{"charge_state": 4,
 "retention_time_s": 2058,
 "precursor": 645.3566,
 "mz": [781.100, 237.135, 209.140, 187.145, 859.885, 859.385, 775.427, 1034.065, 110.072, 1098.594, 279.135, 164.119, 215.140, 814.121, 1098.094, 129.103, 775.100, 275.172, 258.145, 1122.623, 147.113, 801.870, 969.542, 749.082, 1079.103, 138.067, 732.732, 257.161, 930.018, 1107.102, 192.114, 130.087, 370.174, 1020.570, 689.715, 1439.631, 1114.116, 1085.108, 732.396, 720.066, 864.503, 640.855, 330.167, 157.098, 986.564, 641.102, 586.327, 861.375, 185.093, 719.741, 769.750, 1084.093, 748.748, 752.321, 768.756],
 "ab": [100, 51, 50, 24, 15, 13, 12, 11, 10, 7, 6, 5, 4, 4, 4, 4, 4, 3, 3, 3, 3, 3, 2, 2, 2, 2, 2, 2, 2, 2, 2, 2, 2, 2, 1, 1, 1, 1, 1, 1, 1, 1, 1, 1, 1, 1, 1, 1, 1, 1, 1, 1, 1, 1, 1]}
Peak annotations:
147.113,y1
275.172,y2
864.503,y15^2
930.018,y16^2
986.564,y17^2
1079.103,y19^2
719.741,y19^3
1122.623,y20^2
748.748,y20^3
781.100,y21^3
814.121,y22^3
237.135,b2
129.103,y1-H2O
130.087,y1-NH3
257.161,y2-H2O
258.145,y2-NH3
1114.116,y20-NH3^2
209.140,a2
640.855,p-NH3^4
157.098,int(PS-CO)
185.093,int(PS)
370.174,int(PSGQ)
110.072,Imm-H
641.102,p-NH3^4+i
749.082,y20^3+i
Possible sequences:
  HVPSGQIMAVKRIRATVNSQEQK with an M+1 precursor: high
Elemental formula: C109H189N37O33S
Theoretical neutral mass: 2576.3969 Da
Protein: Dual specificity mitogen-activated protein kinase kinase 6 (MAP2K6, P52564)
Neutral mass: 2577.397 Da (M+1 peak)

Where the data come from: Organism of origin: Homo sapiens. Protein cleavage by trypsin. For these spectra the fragmentation method was HCD.